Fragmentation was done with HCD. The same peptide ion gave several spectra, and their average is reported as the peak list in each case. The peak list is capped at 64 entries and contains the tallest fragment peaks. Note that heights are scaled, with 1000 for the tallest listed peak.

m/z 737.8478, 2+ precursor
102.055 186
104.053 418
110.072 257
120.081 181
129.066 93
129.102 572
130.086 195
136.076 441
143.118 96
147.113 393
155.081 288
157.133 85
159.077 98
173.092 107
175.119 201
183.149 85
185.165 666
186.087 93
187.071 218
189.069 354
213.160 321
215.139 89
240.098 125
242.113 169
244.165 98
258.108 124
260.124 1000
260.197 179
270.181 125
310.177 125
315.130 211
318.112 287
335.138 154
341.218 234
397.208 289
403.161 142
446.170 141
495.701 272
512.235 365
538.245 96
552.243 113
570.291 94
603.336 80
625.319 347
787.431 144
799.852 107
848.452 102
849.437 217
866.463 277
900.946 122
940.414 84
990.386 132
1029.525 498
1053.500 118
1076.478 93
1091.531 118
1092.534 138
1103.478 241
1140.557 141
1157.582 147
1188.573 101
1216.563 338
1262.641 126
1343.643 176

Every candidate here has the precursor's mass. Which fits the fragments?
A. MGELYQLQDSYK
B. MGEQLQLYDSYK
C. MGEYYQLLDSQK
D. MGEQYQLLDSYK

Result: D, MGEQYQLLDSYK. Ion matches (b and y): 8 for A, 10 for B, 5 for C and 12 for D.

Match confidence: very high
Peak annotations: {"102.055": "imm(E)", "104.053": "imm(M)", "129.102": "y(1)-H2O", "130.086": "y(1)-NH3", "136.076": "imm(Y)", "147.113": "y(1)", "189.069": "b(2)", "310.177": "y(2)", "315.130": "int GEQ", "318.112": "b(3)", "397.208": "y(3)", "446.170": "b(4)", "512.235": "y(4)", "570.291": "y(9)-H2O^2+", "625.319": "y(5)", "848.452": "y(7)-H2O", "849.437": "y(7)-NH3", "866.463": "y(7)", "1029.525": "y(8)", "1140.557": "y(9)-NH3", "1157.582": "y(9)", "1343.643": "y(11)"}